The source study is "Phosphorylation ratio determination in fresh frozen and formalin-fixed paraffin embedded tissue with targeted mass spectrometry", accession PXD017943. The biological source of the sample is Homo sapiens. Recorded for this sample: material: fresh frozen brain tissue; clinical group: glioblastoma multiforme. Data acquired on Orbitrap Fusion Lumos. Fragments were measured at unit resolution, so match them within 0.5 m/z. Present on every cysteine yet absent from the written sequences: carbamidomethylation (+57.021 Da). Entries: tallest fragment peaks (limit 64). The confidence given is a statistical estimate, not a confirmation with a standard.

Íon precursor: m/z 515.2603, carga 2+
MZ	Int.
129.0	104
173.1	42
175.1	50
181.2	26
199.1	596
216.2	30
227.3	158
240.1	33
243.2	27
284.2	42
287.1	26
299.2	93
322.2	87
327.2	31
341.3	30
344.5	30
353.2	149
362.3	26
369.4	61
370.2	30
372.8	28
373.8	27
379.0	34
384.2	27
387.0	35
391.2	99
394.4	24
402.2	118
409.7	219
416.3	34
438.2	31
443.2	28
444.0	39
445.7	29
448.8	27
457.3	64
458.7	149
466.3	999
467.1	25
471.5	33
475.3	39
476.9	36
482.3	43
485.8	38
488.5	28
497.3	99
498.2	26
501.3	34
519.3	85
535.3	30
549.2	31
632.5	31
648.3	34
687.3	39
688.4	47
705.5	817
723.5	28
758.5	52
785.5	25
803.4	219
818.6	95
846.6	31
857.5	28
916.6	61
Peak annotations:
* 175.1 = y1
* 199.1 = a2
* 227.3 = b2
* 284.2 = b3
* 322.2 = y2
* 353.2 = y6-H3PO4++
* 391.2 = y3-H3PO4
* 402.2 = y6++
* 409.7 = y7-H3PO4++
* 458.7 = y7++
* 466.3 = precursor-H3PO4++
* 519.3 = y4-H3PO4
* 648.3 = y5-H3PO4
* 705.5 = y6-H3PO4
* 803.4 = y6
* 916.6 = y7
Possible identities:
1. IIGEKS[+79.9663]FR [99%]
Modified residues: phosphorylation on S6 | Theoretical neutral mass: 1028.5056 Da | Matched intensity: 68% | Neutral mass: 1028.506 Da | Order taken from the database: E4-S6